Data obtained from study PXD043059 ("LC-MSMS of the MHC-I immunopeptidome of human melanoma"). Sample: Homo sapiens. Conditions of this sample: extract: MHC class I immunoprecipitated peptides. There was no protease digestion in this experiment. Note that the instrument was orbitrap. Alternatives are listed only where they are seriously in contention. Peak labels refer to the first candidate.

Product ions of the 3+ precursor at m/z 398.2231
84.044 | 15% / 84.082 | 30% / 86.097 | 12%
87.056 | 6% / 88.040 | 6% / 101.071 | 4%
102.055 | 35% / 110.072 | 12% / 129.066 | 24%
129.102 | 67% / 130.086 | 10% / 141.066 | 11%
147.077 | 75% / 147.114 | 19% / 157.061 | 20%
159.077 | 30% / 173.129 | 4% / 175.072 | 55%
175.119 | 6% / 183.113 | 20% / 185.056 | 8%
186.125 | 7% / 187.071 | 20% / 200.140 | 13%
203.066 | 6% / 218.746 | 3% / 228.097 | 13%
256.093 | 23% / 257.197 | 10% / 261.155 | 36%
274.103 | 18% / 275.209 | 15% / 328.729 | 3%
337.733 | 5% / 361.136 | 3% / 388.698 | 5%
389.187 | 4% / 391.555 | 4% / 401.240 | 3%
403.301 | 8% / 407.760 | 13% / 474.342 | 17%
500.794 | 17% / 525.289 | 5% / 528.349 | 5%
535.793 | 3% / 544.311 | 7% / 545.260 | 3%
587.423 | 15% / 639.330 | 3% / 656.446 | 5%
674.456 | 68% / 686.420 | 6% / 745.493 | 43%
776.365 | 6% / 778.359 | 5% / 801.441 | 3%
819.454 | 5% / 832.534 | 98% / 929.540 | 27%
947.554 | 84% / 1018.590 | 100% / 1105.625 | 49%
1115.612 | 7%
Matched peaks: 147.114 = y1 +K; 275.209 = y2 +K; 403.301 = y3 +K; 474.342 = y4 +A; 587.423 = y5 +L; 674.456 = y6 +S; 337.733 = y6(2+); 745.493 = y7 +A; 832.534 = y8 +S; 947.554 = y9 +D; 1018.590 = y10 +A; 1105.625 = y11 +S; 175.072 = b2 +SS; 361.136 = b4 +AD; 129.102 = y1-18; 130.086 = y1-17; 257.197 = y2-18; 656.446 = y6-18; 328.729 = y6-18(2+); 407.760 = y8-18(2+); 929.540 = y9-18; 500.794 = y10-18(2+); 544.311 = y11-18(2+); 157.061 = b2-18; 228.097 = b3-18; 147.077 = a2; 141.066 = int(SA-18); 159.077 = int(SA); 185.056 = int(DS-18); 187.071 = int(AD); 200.140 = int(AK); 203.066 = int(DS); 256.093 = int(SAD-18); 274.103 = int(SAD); 84.082 = immonium K-17; 86.097 = immonium L/I; 88.040 = immonium D
Match: SSADSASLAKKK
Probability: 0.99
Modifications: none
Calculated mass: 1191.6459 Da
Matched intensity: 81%
Bond coverage: 11 of 11
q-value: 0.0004
Source protein: Lysine-specific demethylase 3B (KDM3B, Q7LBC6)
Species: Homo sapiens
Residues the ladder does not order: none